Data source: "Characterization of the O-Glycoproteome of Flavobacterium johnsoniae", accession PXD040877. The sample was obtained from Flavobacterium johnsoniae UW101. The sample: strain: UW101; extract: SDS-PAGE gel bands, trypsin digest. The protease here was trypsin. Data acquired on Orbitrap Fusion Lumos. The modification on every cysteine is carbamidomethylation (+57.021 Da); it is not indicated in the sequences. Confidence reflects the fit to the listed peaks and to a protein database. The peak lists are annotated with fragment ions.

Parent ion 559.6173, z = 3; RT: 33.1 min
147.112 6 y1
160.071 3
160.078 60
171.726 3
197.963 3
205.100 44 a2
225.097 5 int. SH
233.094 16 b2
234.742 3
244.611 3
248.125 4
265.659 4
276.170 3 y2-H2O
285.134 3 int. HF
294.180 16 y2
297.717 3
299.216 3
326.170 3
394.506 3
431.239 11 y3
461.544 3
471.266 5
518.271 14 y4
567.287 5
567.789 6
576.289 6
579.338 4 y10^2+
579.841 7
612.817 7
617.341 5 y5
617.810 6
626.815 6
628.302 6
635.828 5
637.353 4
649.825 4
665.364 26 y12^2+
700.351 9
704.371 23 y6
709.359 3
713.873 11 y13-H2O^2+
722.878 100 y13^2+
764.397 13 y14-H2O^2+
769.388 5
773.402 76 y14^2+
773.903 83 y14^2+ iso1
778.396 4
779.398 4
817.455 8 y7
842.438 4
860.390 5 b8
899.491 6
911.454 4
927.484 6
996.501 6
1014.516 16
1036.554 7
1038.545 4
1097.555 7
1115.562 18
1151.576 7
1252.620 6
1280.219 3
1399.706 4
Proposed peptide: MTN(deam)GDRLAISVSHFK [high]
Modifications: deamidation on N3
Chemical formula: C72H117N21O23S
Explained intensity: 62%
Cleavages seen: 11 of 14
Species: Flavobacterium johnsoniae
Precursor neutral mass: 1675.830 Da
Order taken from the database: G4-D5, R6-A8